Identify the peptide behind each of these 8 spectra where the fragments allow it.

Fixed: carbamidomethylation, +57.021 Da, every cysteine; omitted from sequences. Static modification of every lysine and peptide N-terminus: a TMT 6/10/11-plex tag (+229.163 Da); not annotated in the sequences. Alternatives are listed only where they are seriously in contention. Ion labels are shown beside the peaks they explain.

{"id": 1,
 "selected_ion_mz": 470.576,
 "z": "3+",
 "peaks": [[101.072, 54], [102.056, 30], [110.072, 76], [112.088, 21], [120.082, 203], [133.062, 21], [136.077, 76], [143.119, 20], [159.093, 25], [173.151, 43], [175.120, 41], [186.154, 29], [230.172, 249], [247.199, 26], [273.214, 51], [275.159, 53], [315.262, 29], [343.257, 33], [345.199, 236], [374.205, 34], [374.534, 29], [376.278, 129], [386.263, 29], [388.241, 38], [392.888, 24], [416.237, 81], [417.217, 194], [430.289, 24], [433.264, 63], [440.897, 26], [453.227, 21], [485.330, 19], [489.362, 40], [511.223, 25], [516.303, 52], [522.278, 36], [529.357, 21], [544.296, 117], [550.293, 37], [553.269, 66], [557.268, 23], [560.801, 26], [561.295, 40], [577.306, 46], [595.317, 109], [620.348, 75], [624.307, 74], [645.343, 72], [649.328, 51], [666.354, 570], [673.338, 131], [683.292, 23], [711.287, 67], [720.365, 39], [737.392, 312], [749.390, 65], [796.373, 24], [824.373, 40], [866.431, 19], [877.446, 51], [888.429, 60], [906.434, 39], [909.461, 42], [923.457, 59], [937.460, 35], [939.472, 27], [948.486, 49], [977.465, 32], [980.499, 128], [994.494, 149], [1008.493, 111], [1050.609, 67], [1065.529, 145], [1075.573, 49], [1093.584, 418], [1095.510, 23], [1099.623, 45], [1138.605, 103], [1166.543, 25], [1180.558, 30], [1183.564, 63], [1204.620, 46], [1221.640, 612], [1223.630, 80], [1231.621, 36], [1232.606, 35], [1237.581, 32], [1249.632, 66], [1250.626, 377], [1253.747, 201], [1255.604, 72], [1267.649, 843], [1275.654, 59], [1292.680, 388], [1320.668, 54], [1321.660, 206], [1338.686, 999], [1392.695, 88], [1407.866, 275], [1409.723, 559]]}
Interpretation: none found
Measured neutral mass: 1408.706 Da

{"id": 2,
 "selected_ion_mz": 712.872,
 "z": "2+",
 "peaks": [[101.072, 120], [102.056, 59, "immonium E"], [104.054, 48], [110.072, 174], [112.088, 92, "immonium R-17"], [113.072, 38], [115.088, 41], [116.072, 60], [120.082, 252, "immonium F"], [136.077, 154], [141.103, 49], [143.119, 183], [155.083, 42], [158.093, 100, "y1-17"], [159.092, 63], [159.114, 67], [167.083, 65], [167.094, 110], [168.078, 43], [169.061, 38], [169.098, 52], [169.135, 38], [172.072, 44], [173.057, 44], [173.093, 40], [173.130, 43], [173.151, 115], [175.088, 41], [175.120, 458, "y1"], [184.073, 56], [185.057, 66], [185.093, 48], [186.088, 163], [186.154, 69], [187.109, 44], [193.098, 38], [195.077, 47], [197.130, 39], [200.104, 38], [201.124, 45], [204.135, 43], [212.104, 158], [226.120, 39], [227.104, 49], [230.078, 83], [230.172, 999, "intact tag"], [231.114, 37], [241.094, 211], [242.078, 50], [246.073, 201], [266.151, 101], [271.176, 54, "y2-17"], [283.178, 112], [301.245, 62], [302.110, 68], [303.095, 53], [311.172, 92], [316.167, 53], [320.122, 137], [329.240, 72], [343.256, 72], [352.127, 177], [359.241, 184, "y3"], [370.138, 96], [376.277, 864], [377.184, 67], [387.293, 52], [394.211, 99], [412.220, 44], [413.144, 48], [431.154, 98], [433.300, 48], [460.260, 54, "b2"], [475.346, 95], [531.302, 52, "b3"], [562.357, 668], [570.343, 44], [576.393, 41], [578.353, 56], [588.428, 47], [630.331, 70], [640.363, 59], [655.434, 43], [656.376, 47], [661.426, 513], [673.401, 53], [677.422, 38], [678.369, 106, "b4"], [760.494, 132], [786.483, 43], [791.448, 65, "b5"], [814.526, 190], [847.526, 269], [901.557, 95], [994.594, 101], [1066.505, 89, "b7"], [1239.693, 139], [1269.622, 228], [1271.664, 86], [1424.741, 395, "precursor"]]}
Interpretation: TEAFICDAIR (fair)
Measured neutral mass: 1423.729 Da

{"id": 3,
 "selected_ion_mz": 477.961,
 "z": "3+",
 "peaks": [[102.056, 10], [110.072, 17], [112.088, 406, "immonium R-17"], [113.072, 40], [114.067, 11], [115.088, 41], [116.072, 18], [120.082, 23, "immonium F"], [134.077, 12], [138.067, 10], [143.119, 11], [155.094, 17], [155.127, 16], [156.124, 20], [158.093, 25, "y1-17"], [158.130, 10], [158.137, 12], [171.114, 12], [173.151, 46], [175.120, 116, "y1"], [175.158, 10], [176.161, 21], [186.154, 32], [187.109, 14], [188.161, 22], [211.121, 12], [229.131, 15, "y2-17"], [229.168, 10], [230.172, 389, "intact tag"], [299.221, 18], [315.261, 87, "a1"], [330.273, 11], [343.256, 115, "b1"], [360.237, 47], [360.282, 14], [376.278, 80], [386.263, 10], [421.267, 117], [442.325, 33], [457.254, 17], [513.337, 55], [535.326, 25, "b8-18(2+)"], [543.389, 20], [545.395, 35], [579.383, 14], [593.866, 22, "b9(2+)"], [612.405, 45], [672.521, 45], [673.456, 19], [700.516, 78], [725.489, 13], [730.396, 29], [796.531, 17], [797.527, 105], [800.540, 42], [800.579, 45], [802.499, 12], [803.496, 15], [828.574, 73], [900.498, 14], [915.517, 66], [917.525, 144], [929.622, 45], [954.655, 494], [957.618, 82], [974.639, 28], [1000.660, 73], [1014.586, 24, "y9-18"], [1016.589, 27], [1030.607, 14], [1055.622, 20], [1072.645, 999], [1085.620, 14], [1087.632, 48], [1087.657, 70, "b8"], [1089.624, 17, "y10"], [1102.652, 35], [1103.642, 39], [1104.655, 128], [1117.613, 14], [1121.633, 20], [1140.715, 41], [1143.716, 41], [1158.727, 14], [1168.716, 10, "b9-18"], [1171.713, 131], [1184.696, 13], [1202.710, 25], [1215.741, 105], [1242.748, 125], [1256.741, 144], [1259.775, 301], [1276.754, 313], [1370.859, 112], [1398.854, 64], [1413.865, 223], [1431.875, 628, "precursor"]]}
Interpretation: LGRFVDGIVAR (speculative)
Measured neutral mass: 1430.861 Da

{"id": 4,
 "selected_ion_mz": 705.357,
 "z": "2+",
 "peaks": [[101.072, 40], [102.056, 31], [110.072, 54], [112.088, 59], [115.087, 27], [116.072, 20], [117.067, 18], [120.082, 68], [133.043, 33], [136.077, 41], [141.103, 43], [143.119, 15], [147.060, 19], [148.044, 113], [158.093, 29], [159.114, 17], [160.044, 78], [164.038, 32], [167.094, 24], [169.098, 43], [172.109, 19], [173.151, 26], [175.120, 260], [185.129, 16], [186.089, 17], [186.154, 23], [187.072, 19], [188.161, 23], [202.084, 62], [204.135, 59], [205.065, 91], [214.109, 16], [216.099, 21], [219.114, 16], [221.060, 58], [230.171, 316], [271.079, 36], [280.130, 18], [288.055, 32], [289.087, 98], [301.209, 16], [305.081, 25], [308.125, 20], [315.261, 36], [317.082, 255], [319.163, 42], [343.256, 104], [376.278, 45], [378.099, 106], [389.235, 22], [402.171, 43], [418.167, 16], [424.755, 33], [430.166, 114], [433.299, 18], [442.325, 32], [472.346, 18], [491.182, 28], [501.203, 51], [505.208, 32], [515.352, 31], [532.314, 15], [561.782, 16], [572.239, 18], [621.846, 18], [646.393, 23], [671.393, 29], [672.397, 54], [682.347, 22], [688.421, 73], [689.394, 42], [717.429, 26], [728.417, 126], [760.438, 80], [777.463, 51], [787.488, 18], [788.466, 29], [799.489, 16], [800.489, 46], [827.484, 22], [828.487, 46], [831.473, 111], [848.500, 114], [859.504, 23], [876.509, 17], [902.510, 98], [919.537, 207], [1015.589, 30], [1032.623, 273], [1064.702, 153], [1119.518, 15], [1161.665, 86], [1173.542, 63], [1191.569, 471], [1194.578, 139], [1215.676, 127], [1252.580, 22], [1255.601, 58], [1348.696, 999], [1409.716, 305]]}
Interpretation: not identified
Measured neutral mass: 1408.699 Da

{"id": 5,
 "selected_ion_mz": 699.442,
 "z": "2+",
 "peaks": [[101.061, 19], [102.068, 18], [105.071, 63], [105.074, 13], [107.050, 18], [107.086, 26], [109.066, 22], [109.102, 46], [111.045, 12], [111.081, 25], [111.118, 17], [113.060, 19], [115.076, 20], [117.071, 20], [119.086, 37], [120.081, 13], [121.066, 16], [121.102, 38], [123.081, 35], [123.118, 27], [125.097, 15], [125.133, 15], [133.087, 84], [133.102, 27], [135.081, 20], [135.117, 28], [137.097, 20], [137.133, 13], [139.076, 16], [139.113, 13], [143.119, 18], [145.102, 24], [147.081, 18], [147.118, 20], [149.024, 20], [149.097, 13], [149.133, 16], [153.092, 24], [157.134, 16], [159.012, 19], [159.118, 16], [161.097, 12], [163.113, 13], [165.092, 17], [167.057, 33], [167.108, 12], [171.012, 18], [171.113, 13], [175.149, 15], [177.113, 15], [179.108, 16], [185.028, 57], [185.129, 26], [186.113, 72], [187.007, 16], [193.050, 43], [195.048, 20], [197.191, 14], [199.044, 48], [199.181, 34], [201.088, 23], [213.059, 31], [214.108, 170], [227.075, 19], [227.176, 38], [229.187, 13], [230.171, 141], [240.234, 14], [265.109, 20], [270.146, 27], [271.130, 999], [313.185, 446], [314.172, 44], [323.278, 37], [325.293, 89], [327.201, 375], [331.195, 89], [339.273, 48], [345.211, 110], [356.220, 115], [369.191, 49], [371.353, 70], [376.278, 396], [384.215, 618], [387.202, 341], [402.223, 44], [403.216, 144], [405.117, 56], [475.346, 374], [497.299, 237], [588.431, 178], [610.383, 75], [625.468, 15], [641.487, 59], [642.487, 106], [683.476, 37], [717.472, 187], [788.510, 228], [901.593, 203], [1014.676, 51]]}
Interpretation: no reliable match
Measured neutral mass: 1396.869 Da

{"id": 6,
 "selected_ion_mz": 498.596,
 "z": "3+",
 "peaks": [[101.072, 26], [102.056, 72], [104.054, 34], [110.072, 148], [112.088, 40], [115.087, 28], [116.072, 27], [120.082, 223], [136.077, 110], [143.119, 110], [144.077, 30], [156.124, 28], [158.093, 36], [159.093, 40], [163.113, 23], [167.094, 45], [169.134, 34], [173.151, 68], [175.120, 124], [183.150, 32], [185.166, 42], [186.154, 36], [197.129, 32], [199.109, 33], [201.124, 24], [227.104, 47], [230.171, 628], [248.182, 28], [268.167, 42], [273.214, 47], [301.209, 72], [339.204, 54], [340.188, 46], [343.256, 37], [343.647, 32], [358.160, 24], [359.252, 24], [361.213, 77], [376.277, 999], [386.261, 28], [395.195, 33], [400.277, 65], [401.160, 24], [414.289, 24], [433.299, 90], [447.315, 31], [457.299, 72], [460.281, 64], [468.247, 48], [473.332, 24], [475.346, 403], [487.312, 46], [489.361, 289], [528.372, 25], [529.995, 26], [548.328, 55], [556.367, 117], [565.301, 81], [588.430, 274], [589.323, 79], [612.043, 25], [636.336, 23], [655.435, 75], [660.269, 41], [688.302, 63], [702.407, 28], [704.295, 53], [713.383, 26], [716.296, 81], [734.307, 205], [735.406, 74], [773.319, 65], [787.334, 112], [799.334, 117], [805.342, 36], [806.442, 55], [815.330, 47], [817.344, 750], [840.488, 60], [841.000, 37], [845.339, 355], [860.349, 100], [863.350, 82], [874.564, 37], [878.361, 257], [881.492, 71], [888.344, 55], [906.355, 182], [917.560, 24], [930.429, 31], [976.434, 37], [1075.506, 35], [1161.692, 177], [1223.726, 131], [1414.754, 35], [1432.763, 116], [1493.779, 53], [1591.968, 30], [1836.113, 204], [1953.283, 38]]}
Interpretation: no peptide assigned
Measured neutral mass: 1492.766 Da

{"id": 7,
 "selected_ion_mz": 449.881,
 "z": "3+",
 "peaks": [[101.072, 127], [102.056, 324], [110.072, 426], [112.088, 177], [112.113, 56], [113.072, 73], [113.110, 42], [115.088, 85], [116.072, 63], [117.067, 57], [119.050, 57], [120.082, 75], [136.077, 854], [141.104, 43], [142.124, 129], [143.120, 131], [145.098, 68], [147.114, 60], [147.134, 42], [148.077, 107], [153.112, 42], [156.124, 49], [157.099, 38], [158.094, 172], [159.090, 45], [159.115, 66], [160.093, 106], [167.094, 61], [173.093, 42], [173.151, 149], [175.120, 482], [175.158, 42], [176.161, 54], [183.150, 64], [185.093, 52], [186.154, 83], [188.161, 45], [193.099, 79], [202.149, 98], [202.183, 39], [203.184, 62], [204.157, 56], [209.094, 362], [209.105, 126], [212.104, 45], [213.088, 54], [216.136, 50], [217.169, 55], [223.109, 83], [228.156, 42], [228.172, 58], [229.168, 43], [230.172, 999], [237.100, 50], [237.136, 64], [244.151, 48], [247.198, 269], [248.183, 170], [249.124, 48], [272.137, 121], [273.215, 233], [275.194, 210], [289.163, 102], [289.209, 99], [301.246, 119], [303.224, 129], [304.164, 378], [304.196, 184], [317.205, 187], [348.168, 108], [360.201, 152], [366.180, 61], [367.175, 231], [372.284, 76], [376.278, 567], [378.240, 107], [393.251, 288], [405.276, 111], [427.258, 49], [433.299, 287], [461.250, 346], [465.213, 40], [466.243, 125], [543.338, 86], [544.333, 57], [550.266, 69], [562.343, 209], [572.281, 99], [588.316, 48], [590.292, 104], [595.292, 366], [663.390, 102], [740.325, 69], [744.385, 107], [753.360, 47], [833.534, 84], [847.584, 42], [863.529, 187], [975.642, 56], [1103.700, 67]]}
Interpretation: unknown
Measured neutral mass: 1346.621 Da

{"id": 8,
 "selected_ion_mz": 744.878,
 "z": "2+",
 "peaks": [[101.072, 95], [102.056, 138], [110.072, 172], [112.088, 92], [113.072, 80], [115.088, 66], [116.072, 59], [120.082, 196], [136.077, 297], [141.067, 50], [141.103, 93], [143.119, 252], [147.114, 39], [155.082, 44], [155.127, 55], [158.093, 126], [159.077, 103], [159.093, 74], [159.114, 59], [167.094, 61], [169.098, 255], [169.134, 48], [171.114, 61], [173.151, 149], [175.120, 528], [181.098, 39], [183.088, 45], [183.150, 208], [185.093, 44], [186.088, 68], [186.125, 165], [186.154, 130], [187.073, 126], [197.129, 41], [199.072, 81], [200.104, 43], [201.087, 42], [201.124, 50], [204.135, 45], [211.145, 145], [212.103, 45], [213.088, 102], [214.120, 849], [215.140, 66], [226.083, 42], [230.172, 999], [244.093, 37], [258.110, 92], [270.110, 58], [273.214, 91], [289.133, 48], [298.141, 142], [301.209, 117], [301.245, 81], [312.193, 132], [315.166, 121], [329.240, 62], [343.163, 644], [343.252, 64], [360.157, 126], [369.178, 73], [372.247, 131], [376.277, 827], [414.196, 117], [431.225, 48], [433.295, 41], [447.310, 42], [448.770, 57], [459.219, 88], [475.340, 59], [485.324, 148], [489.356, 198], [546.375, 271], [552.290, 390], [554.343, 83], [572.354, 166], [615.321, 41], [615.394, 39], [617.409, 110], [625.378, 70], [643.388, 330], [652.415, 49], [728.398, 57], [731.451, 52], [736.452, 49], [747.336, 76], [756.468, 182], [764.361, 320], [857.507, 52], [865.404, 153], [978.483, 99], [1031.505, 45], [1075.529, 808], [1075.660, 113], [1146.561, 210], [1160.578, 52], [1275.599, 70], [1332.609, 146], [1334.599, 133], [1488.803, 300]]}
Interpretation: no reliable match
Measured neutral mass: 1487.741 Da

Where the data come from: The specimen is from Cupriavidus necator H16. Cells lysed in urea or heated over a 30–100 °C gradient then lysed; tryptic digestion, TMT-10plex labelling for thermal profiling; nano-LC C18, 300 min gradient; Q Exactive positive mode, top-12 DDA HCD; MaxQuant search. The protein sample was treated with trypsin for digestion. The experiment used Q Exactive as its mass spectrometer. The peak lists were processed by MaxQuant, which moves fragments of known charge to their 1+ m/z.